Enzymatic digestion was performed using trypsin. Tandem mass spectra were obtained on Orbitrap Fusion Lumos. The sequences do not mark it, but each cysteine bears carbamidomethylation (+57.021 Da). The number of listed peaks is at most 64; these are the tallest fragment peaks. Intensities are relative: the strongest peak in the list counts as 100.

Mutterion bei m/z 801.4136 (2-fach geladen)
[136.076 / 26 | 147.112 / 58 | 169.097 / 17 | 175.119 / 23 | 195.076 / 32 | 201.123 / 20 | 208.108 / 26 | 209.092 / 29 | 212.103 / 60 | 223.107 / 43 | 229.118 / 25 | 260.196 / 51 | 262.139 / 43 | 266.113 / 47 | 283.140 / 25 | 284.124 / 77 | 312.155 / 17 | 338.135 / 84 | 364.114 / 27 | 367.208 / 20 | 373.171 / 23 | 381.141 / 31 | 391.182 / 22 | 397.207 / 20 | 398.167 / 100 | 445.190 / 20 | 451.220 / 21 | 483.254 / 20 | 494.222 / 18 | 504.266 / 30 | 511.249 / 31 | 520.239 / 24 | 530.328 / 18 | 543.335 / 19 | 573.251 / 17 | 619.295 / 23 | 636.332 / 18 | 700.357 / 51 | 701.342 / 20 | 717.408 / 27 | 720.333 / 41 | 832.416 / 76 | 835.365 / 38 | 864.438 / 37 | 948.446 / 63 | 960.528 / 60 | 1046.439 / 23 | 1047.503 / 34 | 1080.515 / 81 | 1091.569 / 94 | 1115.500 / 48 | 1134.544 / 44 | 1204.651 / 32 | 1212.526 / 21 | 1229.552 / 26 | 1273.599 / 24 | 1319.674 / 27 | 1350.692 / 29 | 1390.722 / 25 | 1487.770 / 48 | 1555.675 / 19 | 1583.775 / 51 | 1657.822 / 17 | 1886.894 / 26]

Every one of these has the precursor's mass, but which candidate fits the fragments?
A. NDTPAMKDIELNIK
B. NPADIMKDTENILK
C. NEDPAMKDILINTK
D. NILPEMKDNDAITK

B, NPADIMKDTENILK.

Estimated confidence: very strong, 99%
Peak assignments:
y1 147.112
y2 260.196
y6 717.408
y8 960.528
y9 1091.569
y10 1204.651
y11 1319.674
y12 1390.722
y13 1487.770
b2 212.103
b3 283.140
b4 398.167
b5 511.249
b10 1115.500
b11 1229.552
b2-NH3 195.076
b3-NH3 266.113
b4-NH3 381.141
b5-NH3 494.222
b11-NH3 1212.526
a5 483.254
int(PAD) 284.124
int(PADI) 397.207
Looks chimeric with: QPELSVLDTDLEDK, 2+, precursor 801.40. Ions: y2 262.139, y3 391.182, y4 504.266, y5 619.295, y6 720.333, y7 835.365, y8 948.446, y10 1134.544